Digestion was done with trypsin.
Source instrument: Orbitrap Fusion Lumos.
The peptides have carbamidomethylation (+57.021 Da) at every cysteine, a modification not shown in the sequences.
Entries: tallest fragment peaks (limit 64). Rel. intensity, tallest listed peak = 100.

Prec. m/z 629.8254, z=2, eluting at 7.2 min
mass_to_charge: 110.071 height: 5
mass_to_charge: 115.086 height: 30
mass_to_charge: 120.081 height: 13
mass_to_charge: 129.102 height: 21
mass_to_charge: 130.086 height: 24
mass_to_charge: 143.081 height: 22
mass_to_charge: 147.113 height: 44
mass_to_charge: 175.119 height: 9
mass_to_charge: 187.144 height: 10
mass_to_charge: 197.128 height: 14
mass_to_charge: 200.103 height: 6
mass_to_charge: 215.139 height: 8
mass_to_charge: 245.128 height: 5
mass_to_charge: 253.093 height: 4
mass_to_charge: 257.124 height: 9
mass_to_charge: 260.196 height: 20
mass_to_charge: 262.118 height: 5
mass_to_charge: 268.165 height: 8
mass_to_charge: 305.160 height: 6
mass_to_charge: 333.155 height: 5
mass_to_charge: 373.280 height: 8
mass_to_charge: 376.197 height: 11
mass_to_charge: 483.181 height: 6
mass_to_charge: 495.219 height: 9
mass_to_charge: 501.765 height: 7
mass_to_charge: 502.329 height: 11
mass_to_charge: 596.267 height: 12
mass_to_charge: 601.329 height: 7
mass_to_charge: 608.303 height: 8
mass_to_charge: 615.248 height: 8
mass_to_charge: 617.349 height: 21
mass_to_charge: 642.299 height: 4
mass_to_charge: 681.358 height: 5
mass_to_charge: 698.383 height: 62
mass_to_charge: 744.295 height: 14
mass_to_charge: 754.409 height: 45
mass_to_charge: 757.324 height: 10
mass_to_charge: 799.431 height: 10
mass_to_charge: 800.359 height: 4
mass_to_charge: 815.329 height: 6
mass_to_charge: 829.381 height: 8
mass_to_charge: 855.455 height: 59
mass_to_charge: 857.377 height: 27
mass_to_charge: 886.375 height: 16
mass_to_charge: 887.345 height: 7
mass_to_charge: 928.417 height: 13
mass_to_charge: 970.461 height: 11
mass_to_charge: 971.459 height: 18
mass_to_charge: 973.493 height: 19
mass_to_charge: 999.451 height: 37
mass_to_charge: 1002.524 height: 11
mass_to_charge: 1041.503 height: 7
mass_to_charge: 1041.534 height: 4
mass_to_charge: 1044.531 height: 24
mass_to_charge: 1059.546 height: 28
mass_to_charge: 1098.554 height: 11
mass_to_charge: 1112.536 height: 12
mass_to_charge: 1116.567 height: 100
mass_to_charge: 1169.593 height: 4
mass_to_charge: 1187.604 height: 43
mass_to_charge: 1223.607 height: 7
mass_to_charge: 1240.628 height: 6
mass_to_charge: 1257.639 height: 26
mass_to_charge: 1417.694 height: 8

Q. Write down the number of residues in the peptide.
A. 12 residues long.

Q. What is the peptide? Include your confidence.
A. AAGGFTHDELLK
Estimated probability: 99%

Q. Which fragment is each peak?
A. 110.071 = Imm-H, 115.086 = a2, 120.081 = Imm-F, 129.102 = y1-H2O, 130.086 = y1-NH3, 143.081 = b2, 147.113 = y1, 200.103 = b3, 253.093 = internal HD, 257.124 = b4, 260.196 = y2, 262.118 = internal GGF, 333.155 = internal AGGF, 373.280 = y3, 483.181 = internal THDE, 495.219 = internal HDEL, 501.765 = y8++, 617.349 = y5, 642.299 = b7, 754.409 = y6, 757.324 = b8, 855.455 = y7, 886.375 = b9, 971.459 = a10, 999.451 = b10, 1002.524 = y8, 1041.534 = y9-H2O, 1059.546 = y9, 1098.554 = y10-H2O, 1112.536 = b11, 1116.567 = y10, 1169.593 = y11-H2O, 1187.604 = y11

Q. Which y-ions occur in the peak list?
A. y1, y2, y3, y5, y6, y7, y8, y9, y10 and y11.

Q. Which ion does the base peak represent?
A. m/z 1116.567 = y10; the last 10 residues (GGFTHDELLK), charge 1+.

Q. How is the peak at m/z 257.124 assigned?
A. For m/z 257.124, the assignment is b4: the first 4 residues (AAGG), charge 1+.